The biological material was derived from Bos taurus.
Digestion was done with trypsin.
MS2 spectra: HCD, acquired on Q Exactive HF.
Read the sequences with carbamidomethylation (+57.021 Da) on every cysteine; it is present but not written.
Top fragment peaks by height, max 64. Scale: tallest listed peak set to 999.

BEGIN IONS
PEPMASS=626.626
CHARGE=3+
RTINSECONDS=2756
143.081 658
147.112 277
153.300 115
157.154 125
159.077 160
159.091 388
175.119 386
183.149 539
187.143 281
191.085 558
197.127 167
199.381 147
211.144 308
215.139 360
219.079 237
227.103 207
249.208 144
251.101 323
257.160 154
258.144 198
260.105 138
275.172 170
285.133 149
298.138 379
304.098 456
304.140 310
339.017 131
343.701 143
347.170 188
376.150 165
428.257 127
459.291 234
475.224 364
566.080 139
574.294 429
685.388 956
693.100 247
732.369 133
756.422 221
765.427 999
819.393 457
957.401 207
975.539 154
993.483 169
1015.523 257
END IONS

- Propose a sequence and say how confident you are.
  SMQMFHTPVSSAVQGDR [99%]

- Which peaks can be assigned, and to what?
  175.119 = y1 | 191.085 = a2 | 219.079 = b2 | 258.144 = internal SAV | 347.170 = y3 | 475.224 = y4 | 574.294 = y5 | 732.369 = y7 | 819.393 = y8 | 1015.523 = y10

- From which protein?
  Selenocysteine-specific elongation factor (EEFSEC, A0AAA9TPD5), residues 263 to 279.

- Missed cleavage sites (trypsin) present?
  No missed sites.

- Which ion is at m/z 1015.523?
  m/z 1015.523 is y10: the last 10 residues (PVSSAVQGDR), charge 1+.

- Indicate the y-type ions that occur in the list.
  y1, y3, y4, y5, y7, y8 and y10.